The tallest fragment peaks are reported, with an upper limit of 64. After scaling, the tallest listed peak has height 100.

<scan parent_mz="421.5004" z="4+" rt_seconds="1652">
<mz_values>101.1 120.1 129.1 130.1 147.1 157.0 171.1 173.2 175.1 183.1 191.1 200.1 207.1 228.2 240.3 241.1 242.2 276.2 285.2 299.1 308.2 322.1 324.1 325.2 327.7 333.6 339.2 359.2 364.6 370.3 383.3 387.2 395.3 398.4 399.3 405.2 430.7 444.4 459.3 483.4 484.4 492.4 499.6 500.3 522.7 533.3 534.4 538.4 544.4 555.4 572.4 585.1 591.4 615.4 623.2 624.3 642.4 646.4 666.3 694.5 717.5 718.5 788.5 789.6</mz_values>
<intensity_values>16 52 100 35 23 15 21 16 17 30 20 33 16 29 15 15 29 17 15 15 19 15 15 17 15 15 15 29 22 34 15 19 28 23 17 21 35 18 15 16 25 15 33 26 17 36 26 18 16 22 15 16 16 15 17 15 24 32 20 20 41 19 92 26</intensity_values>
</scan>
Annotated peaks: 129.1: y1-18, 788.5: y7, 717.5: y6, 533.3: y4, 370.3: b3, 646.4: y5, 242.2: b2, 789.6: y7 isotope, 147.1: y1, 405.2: y3, 387.2: y3-18, 718.5: y6 isotope, 444.4: y8(2+), 276.2: y2, 483.4: b4
Peptide: IKQLNAQVAALKEEK
Est. probability: 99%
Molecular formula: C74H131N21O23; Theoretical neutral mass: 1681.9727 Da; Explained intensity: 34%; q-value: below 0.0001; Residues whose order the peaks leave open: I1-K2, N5-Q7

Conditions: Origin (species): Toxoplasma gondii. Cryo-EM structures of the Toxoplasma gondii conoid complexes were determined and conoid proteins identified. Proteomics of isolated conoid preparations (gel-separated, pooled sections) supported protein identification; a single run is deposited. Digestion enzyme: trypsin. Acquisition was done on Orbitrap Eclipse. Fragment masses are of low resolution, good to about 0.5 m/z.